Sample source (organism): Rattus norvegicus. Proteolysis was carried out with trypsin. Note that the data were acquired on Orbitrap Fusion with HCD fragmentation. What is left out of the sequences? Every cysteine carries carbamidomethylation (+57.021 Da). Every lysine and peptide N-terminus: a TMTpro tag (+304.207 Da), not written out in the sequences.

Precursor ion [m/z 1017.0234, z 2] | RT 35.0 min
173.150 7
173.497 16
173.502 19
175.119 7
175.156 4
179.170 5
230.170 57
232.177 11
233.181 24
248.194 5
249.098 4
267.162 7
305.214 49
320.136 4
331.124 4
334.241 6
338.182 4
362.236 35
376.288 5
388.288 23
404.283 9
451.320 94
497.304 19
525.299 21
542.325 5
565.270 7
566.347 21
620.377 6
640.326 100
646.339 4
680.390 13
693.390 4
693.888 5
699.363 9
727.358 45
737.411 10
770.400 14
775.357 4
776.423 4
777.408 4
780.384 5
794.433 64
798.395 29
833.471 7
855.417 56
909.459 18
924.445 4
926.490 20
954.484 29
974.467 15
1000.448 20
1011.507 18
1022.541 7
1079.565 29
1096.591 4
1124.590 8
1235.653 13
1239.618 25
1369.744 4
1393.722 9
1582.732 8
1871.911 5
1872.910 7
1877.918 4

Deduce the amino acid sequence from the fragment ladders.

The precursor at m/z 1017.0234, charge 2+, has a neutral mass of 2032.032 Da.

y series, C-terminal residue first, counted from water plus a proton (19.018):
y1 451.320: +432.302 = K(+304.21)
y2 566.347: +115.027 = D
y3 680.390: +114.043 = N
y4 737.411: +57.021 = G
y5 794.433: +57.022 = G
y6 909.459: +115.026 = D
y7 1022.541: +113.082 = L/I
y8 1079.565: +57.024 = G
y 1235.653: +156.088 = possibly R, or G + V
y 1393.722: +158.069 = possibly A + S, or G + T
Step from the last y ion to MH+: 639.32 = a stretch of undetermined residues

b series, N-terminal residue first, counted from a proton (1.007):
b1 362.236: +361.229 = G with the terminal +304.21
b2 525.299: +163.063 = Y
b3 640.326: +115.027 = D
b4 727.358: +87.032 = S
b5 798.395: +71.037 = A
b6 855.417: +57.022 = G
b7 954.484: +99.067 = V
b8 1011.507: +57.023 = G
b9 1124.590: +113.083 = L/I
b10 1239.618: +115.028 = D
b 1582.732: +343.114 = a stretch of undetermined residues
The whole peptide (MH+ - H2O) lies 432.30 above the last b ion, matching K(+304.21)

The peptide comes out as GYDSAGVGLDGGNDK, calculated mass 2032.036 Da. The ladders do not distinguish L from I.

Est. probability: 99%
Annotated peaks: b3 (640.326) | y1 (451.320) | y5 (794.433) | b6 (855.417) | whole tag (305.214) | b4 (727.358) | b1 (362.236) | b7 (954.484) | y8 (1079.565) | b5 (798.395) | b10 (1239.618) | y2 (566.347) | b2 (525.299) | a7 (926.490) | a2 (497.304) | y6 (909.459) | b8 (1011.507) | a5 (770.400) | y3 (680.390) | y10 (1235.653) | y4 (737.411) | a4 (699.363) | y12 (1393.722) | b14 (1582.732) | b9 (1124.590) | y7 (1022.541) | a1 (334.241) | b5-18 (780.384) | a9 (1096.591) | y5-18 (776.423) | y5-17 (777.408) | int. DSAG (331.124)